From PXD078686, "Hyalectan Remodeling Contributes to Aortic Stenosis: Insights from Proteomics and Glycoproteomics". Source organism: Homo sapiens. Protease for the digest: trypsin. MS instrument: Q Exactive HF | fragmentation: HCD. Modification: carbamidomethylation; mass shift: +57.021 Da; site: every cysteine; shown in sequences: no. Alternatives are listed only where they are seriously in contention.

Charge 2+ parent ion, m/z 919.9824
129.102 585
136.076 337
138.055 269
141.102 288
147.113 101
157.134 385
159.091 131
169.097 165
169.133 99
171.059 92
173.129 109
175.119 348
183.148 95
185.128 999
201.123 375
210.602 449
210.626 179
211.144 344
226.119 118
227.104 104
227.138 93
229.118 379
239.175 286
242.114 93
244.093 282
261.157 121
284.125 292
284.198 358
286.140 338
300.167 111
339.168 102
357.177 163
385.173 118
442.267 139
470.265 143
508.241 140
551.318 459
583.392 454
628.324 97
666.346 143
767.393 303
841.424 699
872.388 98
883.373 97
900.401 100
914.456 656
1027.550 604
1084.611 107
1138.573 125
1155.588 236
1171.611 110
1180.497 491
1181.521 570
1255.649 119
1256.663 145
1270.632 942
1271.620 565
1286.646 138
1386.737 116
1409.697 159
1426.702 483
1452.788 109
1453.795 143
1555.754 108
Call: ALVEGVDQLFTDYQIK, 0.99
Matched intensity: 55%; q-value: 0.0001; Protein: Complement C5 (C5, P01031); Neutral mass: 1837.950 Da; Order not shown by the fragments: A1-L2, Y13-I15
What each peak is:
129.102 585 y(1)-H2O
136.076 337 imm. Y
138.055 269 none
141.102 288 none
147.113 101 y(1)
157.134 385 a(2)
159.091 131 none
169.097 165 none
169.133 99 none
171.059 92 none
173.129 109 none
175.119 348 none
183.148 95 none
185.128 999 b(2)
201.123 375 VE-CO internal
210.602 449 none
210.626 179 none
211.144 344 none
226.119 118 none
227.104 104 none
227.138 93 none
229.118 379 VE internal
239.175 286 none
242.114 93 none
244.093 282 DQ internal
261.157 121 none
284.125 292 none
284.198 358 b(3)
286.140 338 VEG internal
300.167 111 none
339.168 102 none
357.177 163 DQL internal
385.173 118 none
442.267 139 a(5)
470.265 143 b(5)
508.241 140 none
551.318 459 y(4)
583.392 454 none
628.324 97 none
666.346 143 y(5)
767.393 303 y(6)
841.424 699 none
872.388 98 none
883.373 97 none
900.401 100 none
914.456 656 y(7)
1027.550 604 y(8)
1084.611 107 none
1138.573 125 y(9)-NH3
1155.588 236 y(9)
1171.611 110 none
1180.497 491 none
1181.521 570 none
1255.649 119 none
1256.663 145 none
1270.632 942 y(10)
1271.620 565 b(12)-NH3
1286.646 138 none
1386.737 116 none
1409.697 159 y(12)-NH3
1426.702 483 y(12)
1452.788 109 none
1453.795 143 none
1555.754 108 y(13)